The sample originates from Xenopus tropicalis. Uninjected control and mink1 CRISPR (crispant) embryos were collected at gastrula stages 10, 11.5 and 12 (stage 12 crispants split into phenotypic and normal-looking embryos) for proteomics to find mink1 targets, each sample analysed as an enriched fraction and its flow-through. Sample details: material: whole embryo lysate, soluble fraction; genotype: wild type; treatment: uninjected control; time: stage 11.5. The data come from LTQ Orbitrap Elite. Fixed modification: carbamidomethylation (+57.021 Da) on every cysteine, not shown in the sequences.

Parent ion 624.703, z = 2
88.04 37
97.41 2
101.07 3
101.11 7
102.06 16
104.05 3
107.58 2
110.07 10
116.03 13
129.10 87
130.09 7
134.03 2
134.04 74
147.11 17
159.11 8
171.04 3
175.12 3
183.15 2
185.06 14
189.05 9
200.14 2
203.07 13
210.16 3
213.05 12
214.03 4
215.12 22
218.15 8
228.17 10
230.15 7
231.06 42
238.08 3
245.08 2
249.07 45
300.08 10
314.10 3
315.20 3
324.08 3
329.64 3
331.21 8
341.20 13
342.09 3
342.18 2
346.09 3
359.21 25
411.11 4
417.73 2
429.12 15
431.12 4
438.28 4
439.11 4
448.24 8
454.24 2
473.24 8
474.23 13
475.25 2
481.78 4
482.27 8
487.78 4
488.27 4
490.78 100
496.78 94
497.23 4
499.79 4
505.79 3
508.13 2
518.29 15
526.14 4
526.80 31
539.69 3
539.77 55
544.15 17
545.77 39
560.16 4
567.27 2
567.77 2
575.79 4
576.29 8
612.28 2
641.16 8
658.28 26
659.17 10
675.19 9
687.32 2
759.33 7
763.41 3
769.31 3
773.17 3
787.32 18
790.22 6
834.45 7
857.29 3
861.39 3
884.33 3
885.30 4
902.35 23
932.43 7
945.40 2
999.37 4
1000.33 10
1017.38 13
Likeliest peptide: KVMDS(+79.97)DEDDD
Reliability: 0.99
Mods: phosphorylation on S5
Molecular formula: C44H70N11O27PS
Bonds covered: 6 of 9
Order taken from the database: K1-V2, S5-E7
Labelled peaks:
134.04: y1
249.07: y2
228.17: b2
359.21: b3
474.23: b4
885.30: b7
1000.33: b8
116.03: y1-H2O
231.06: y2-H2O
346.09: y3-H2O
210.16: b2-H2O
341.20: b3-H2O
342.18: b3-NH3
658.28: b6-H3PO4
329.64: b6-H3PO4^2+
787.32: b7-H3PO4
902.35: b8-H3PO4
1017.38: b9-H3PO4
101.11: a1
331.21: a3
88.04: immonium D
102.06: immonium E
104.05: immonium M